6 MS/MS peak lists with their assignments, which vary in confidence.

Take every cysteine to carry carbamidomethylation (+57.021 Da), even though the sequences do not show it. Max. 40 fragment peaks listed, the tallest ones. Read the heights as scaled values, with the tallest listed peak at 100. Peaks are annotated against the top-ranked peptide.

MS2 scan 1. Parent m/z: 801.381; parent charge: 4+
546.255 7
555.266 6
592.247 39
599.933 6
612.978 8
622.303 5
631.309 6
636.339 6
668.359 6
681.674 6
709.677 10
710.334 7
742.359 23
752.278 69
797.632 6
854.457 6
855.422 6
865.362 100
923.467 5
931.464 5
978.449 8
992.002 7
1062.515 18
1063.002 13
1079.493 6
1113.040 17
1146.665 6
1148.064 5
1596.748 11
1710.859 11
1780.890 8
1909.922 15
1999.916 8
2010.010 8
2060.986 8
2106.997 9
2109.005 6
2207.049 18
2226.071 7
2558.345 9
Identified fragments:
ion	m/z
y6	865.362
y5	752.278
y4	592.247
b20^3+	742.359
b20-H2O	2207.049
b19^2+	1062.515
b20^2+	1113.040
b17	1909.922
b14	1596.748
b19-NH3	2106.997
b16	1780.890
y7	978.449
b5	546.255
b15^2+	855.422
y8	1079.493
Top candidate: M[Oxidation]GIDLVHDEAEKELLAEVDTILCCQER (90%)
PTMs: oxidation on M1 | Calculated mass: 3201.4992 Da | Bond coverage: 10 of 26 | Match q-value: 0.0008 | Stretches of unproven order: M1-L5, V6-L14, V18-D19, C24-R27

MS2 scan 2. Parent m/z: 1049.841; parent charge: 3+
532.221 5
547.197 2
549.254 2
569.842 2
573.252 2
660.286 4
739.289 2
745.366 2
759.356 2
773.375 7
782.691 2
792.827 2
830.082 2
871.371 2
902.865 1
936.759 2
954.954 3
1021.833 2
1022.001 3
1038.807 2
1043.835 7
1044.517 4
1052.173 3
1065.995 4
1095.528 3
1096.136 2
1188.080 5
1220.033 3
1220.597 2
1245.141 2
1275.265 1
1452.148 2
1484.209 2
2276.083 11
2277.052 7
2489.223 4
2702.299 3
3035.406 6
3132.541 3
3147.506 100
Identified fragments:
ion	m/z
precursor	3147.506
y19	2276.083
precursor-H2O^3+	1043.835
b7	773.375
y20^2+	1188.080
b6	660.286
Top candidate: ISEDSQIVSFDDHSHPIQDTCTYILVK (60%)

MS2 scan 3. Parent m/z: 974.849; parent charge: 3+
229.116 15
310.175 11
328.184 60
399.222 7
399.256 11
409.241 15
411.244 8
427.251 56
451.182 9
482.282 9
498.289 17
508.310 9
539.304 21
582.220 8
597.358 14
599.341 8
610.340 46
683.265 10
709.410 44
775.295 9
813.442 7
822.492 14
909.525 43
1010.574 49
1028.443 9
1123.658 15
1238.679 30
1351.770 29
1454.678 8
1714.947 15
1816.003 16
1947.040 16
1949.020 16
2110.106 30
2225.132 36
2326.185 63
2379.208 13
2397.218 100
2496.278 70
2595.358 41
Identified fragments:
ion	m/z
y22	2397.218
y23	2496.278
y21	2326.185
b3	328.184
b4	427.251
y10	1010.574
y6	610.340
y7	709.410
y9	909.525
y24	2595.358
y20	2225.132
y19	2110.106
y12	1238.679
y13	1351.770
y5	539.304
y18	1947.040
y17	1816.003
b2	229.116
b4-H2O	409.241
y11	1123.658
y16	1714.947
y8	822.492
b6	597.358
y22-H2O	2379.208
b3-H2O	310.175
y4	482.282
internal ATDY	451.182
b5-H2O	508.310
y3	411.244
b13-H2O	1454.678
b8	813.442
Top candidate: EVVVVATDYMTYTVIDITSLVAGAVHR (99%)
PTMs: none | Calculated mass: 2921.5208 Da | Bond coverage: 21 of 26 | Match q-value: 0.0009 | Stretches of unproven order: E1-V2, Y12-V14, V25-R27

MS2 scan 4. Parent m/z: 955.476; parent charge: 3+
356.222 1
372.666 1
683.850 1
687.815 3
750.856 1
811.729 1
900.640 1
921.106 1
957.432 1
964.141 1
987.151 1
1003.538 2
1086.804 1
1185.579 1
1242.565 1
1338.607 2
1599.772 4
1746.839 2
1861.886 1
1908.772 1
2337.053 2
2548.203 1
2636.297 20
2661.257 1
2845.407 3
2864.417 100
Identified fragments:
ion	m/z
y25	2636.297
b14	1599.772
b15	1746.839
y11	1003.538
b16	1861.886
b24	2548.203
b25	2661.257
b13^2+	750.856
Top candidate: LDPGSRCETENIKVFDGSSTSGPLLGK (90%)
PTMs: only the fixed ones | Calculated mass: 2863.4022 Da | Bond coverage: 7 of 26 | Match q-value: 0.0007 | Stretches of unproven order: L1-D2, P3-K13, G17-L24, G26-K27

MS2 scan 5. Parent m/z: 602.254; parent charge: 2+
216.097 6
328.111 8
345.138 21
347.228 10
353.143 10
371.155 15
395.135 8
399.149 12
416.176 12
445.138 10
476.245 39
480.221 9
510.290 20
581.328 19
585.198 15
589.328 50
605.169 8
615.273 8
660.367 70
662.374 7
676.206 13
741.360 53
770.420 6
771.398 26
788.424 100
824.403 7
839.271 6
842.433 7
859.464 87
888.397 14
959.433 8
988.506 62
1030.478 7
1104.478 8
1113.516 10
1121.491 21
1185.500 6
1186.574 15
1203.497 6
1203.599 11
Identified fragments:
ion	m/z
y6	741.360
y4	510.290
y5	581.328
y7	888.397
b6-H2O	676.206
b4-CH4SO	399.149
y3	347.228
b4-H2O	445.138
y8^2+	480.221
y8	959.433
internal CAY	395.135
b5-H2O	605.169
precursor	1203.497
b7-H2O	839.271
Top candidate: EDAM[Oxidation]CAYISK (99%)
PTMs: oxidation on M4 | Calculated mass: 1202.4948 Da | Bond coverage: 6 of 9 | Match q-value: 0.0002 | Stretches of unproven order: E1-D2, I8-K10

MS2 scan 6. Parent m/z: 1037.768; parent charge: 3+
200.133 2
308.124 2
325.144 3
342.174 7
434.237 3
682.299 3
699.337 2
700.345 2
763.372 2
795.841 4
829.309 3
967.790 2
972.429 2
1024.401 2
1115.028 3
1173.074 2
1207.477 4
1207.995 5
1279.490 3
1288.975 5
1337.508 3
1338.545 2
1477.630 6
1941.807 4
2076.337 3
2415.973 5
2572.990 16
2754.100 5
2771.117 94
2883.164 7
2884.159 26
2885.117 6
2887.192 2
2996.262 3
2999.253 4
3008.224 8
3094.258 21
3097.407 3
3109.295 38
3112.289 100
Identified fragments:
ion	m/z
y24	2884.159
b3	342.174
y12^2+	795.841
y15	1941.807
y20^2+	1207.477
b10-H2O	1024.401
Top candidate: NLNPVCGDDGQTYSNPCM[Oxidation]LCHENLMR (35%); or NLNPVCGDDGQTYSNPCMLCHENLM[Oxidation]R (25%)

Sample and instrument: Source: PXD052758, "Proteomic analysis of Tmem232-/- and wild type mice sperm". The analysed material came from Mus musculus. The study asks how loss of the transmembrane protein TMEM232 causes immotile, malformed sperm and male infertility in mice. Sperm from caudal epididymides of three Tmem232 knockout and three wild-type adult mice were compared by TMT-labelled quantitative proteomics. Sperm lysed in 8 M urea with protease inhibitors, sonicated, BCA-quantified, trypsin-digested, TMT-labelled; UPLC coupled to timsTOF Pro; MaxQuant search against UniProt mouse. Enzymatic digestion was performed using trypsin. Mass spectrometer: timsTOF Pro. Peaks come from MaxQuant's processed lists, in which most multiply charged fragments are given as 1+.